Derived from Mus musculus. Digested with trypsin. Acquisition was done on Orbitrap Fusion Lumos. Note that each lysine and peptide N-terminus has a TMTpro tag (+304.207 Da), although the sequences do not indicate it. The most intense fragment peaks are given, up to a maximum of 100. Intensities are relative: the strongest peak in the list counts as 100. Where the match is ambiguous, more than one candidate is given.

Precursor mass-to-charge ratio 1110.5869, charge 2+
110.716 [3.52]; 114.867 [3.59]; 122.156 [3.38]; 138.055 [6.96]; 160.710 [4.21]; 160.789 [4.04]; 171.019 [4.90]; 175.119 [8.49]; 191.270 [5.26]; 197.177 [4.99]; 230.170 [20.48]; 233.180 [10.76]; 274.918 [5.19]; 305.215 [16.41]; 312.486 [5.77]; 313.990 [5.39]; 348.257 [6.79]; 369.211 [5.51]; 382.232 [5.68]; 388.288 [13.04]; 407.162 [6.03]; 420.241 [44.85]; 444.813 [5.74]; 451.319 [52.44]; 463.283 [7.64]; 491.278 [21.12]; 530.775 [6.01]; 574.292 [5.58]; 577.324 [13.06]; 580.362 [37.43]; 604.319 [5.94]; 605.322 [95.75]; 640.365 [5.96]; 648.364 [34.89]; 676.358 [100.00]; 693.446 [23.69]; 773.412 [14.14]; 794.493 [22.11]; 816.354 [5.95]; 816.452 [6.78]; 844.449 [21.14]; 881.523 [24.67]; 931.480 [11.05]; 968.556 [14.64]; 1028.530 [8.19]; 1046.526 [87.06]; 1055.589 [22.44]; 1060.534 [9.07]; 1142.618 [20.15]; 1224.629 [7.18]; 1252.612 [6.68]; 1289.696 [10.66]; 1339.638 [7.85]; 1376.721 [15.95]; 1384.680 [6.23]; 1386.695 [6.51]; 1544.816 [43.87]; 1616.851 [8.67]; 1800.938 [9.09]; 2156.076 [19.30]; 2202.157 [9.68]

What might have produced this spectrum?
DANAPASFSSSSTLEK
Estimated probability: 99%
Could also be: n/a

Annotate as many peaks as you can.
  305.215 whole tag
  420.241 b(1)
  451.319 y(1)
  463.283 a(2)
  491.278 b(2)
  577.324 a(3)
  580.362 y(2)
  605.322 b(3)
  648.364 a(4)
  676.358 b(4)
  693.446 y(3)
  773.412 b(5)
  794.493 y(4)
  816.452 a(6)
  844.449 b(6)
  881.523 y(5)
  931.480 b(7)
  968.556 y(6)
  1055.589 y(7)
  1060.534 b(8)-H2O
  1142.618 y(8)
  1252.612 b(10)
  1289.696 y(9)
  1339.638 b(11)
  1376.721 y(10)
  1544.816 y(12)
  1800.938 y(15)